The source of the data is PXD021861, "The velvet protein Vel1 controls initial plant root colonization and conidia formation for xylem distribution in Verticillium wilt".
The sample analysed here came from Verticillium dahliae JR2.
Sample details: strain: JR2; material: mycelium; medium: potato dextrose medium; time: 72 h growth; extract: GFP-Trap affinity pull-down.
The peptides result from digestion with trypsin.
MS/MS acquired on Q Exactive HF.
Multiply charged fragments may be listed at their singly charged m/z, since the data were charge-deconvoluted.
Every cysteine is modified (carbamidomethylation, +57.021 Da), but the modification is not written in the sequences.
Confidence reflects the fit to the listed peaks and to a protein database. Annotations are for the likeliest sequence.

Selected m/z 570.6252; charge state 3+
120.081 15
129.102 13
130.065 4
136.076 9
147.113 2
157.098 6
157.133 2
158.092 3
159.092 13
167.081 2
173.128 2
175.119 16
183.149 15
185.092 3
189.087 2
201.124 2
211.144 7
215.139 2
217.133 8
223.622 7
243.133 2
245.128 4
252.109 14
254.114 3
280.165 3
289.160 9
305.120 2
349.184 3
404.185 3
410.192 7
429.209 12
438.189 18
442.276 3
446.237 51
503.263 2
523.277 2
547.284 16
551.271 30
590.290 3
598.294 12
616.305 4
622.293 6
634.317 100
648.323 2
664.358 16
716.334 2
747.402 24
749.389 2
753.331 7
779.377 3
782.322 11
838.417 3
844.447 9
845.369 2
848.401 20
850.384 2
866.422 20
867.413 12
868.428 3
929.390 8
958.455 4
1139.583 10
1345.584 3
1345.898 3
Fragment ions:
157.098 int. SP-CO
158.092 y1-NH3
159.092 Imm-W
167.081 int. SP-H2O
173.128 int. IS-CO
175.119 y1
183.149 int. PI-CO
185.092 int. SP
189.087 int. ST
201.124 int. IS
211.144 int. PI
223.622 y4^2+
245.128 y2-NH3
252.109 b3
349.184 y3
410.192 a4
429.209 y4-NH3
438.189 b4
446.237 y4
523.277 a5
547.284 y5
551.271 b5
616.305 y6-H2O
634.317 y6
664.358 b6
747.402 y7
779.377 b7
838.417 a8
844.447 y8
848.401 b8-H2O
866.422 b8
Call: GGHWLIDSPISTPSSR
Assignment confidence: very high
Runners-up: none found
Chemical formula: C75H116N22O24
Bonds covered: 12 of 15
Neutral mass: 1708.854 Da
Stretches of unproven order: G1-H3